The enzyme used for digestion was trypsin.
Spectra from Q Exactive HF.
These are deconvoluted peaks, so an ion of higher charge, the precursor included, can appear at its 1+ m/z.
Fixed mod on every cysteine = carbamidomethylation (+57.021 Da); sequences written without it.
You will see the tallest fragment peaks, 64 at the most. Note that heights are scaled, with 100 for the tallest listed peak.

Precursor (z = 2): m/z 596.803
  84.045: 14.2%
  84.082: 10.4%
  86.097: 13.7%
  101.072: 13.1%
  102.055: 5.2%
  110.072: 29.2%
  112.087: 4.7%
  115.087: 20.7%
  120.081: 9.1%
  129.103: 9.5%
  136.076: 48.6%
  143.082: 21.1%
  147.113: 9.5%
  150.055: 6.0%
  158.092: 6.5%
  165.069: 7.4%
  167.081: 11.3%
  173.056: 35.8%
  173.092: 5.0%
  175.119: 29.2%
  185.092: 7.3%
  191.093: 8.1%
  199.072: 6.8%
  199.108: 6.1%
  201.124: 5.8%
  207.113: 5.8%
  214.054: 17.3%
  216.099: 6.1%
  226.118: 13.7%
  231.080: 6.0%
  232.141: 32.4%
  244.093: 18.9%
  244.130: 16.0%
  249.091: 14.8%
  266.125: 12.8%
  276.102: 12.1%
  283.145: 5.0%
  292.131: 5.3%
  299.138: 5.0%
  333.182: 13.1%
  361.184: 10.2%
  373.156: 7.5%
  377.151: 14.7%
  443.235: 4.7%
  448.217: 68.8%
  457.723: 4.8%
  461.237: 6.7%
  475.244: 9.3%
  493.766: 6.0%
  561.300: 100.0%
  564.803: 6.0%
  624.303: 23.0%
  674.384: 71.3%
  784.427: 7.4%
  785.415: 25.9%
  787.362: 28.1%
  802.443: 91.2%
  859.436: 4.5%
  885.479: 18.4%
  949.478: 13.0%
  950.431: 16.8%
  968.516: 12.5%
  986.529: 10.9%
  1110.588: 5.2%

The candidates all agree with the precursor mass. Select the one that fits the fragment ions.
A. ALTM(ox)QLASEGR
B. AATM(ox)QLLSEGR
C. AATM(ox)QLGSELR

Answer: B
Totals of matched b and y ions: 4 for A, 11 for B and 8 for C.

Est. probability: 0.99
Assigned peaks:
- y5, 561.30
- y7, 802.44
- y6, 674.38
- y4, 448.22
- y2, 232.14
- y1, 175.12
- y7-NH3, 785.42
- b2, 143.08
- a2, 115.09
- y8-CH4SO, 885.48
- b3, 244.13
- int. TM(ox), 249.09
- int. TM(ox)Q, 377.15
- immonium E-H2O, 84.05
- immonium L/I, 86.10
- b3-H2O, 226.12
- immonium Q, 101.07
- y8, 949.48
- int. M(ox)Q, 276.10
- y9-CH4SO, 986.53
- y3, 361.18
- y8(2+), 475.24
- b4-H2O, 373.16
- y7-H2O, 784.43
- y1-NH3, 158.09
- int. TM(ox)-H2O, 231.08
- prec-CH4SO(2+), 564.80
- int. LS, 201.12
- immonium E, 102.06
- int. AT, 173.09
- immonium R-NH3, 112.09